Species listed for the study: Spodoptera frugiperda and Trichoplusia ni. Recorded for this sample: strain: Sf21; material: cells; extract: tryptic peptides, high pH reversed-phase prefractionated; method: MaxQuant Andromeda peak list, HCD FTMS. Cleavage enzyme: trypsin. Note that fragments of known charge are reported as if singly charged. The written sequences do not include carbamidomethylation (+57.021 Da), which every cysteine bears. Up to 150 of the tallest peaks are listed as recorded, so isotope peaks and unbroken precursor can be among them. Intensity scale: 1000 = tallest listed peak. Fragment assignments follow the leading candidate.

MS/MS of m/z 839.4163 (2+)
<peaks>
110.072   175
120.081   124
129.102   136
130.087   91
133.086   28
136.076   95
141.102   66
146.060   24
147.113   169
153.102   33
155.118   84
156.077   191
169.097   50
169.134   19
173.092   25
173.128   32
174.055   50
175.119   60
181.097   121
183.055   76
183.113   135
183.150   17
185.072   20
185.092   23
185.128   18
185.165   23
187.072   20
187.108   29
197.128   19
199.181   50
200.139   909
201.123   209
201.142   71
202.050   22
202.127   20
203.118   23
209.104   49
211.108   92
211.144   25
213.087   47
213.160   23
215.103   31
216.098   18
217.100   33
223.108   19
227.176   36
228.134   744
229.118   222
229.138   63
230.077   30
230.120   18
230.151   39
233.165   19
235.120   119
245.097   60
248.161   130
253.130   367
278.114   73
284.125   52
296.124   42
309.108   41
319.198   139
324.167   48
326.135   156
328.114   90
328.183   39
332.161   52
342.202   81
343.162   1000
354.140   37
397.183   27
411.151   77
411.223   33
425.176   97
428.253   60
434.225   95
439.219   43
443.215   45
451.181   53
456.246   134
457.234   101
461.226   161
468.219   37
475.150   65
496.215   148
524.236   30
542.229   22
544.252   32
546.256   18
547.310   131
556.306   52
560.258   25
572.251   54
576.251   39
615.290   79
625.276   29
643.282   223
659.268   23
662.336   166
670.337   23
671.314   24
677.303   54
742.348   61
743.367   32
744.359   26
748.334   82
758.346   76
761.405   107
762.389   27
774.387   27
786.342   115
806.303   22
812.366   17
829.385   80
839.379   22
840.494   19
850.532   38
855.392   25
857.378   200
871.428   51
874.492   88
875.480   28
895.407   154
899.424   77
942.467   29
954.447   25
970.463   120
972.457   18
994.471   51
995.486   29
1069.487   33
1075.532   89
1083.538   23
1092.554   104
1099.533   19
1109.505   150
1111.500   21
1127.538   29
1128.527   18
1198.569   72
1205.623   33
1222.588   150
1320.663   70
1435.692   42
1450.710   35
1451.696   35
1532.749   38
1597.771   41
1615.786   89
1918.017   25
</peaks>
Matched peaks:
156.077,y1 +H
253.130,y2 +P
324.167,y3 +A
461.226,y4 +H
576.251,y5 +D
677.303,y6 +T
748.334,y7 +A
895.407,y8 +F
994.471,y9 +V
1109.505,y10 +D
1222.588,y11 +I
1450.710,y13 +DI
228.134,b2 +NI
343.162,b3 +D
456.246,b4 +I
235.120,y2-H2O
443.215,y4-H2O
211.108,b2-NH3
326.135,b3-NH3
439.219,b4-NH3
200.139,a2
428.253,a4
141.102,internal AP-CO
169.097,internal AP
173.092,internal AT
187.108,internal DV-CO
199.181,internal II-CO
201.123,internal ID-CO
209.104,internal HA
215.103,internal DV
227.176,internal II
229.118,internal ID
342.202,internal IDI
354.140,internal TDH
425.176,internal ATDH
110.072,imm. H
120.081,imm. F
201.142,a2 iso1
202.127,internal ID-CO iso1
229.138,b2 iso1
230.120,internal ID iso1
Candidates, best first:
1) NIDIIDVFATDHAPH, 99%
Modified residues: none; Monoisotopic mass: 1676.8158 Da; Precursor mass error: +1.3 ppm; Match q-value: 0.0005; Order not fixed by the main ion series: N1-I2